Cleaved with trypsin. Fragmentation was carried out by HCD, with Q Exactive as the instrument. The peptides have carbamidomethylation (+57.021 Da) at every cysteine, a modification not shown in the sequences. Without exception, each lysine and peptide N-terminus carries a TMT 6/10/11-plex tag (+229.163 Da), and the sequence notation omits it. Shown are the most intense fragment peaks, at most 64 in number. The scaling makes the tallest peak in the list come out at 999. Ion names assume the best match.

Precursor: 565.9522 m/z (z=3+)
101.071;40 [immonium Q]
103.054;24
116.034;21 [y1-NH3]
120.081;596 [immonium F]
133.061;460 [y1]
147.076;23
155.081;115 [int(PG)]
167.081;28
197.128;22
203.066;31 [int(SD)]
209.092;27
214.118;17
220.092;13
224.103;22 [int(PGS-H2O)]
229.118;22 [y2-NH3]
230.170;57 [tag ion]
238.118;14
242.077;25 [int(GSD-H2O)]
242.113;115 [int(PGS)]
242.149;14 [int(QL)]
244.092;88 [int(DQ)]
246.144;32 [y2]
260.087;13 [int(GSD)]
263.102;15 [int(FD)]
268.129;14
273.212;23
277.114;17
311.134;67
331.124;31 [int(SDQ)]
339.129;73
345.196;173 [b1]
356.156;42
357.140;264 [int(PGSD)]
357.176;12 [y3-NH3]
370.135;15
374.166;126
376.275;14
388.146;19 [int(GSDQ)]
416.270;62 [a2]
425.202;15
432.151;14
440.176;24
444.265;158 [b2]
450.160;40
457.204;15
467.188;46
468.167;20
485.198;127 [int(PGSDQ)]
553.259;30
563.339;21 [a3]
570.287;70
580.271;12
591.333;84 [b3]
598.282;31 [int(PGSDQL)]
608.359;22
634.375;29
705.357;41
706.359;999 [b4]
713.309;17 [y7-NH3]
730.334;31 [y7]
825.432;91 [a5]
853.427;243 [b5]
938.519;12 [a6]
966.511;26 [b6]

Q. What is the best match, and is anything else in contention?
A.
1) DVFDFIPGSDQLN - confident, 99%

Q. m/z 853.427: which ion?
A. The peak at m/z 853.427 is assigned to b5, which represents the first 5 residues (DVFDF), charge 1+.

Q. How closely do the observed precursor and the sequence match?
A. Using the theoretical m/z of 565.9524, one obtains an error of -0.4 ppm.